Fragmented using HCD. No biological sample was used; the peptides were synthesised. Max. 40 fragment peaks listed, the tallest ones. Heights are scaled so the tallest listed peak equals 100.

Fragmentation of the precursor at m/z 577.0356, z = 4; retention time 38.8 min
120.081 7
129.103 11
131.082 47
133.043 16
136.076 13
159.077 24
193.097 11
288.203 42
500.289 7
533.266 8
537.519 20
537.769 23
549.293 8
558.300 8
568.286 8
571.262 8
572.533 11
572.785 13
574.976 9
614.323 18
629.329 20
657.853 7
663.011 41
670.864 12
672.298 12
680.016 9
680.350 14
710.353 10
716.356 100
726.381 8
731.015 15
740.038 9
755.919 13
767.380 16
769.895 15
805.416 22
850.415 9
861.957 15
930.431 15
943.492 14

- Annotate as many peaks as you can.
  288.203 y2 +LR, 500.289 y4 +PD, 657.853 y11^2, 726.381 y12^2 +H, 769.895 y13^2 +S, 805.416 y14^2 +A, 861.957 y15^2 +L, 574.976 y15^3, 943.492 y16^2 +Y, 629.329 y16^3, 663.011 y17^3 +T, 716.356 y18^3 +C[Carbamidomethyl], 537.519 y18^4, 740.038 y19^3 +A, 159.077 b2 +SA, 131.082 a2, 572.533 prec-18^4, 572.785 prec-17^4, 133.043 imm C(cam), 136.076 imm Y, 537.769 y18^4 iso1

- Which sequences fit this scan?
  SAC[Carbamidomethyl]TYLASHLRQLGC[Carbamidomethyl]SPDLR 0.99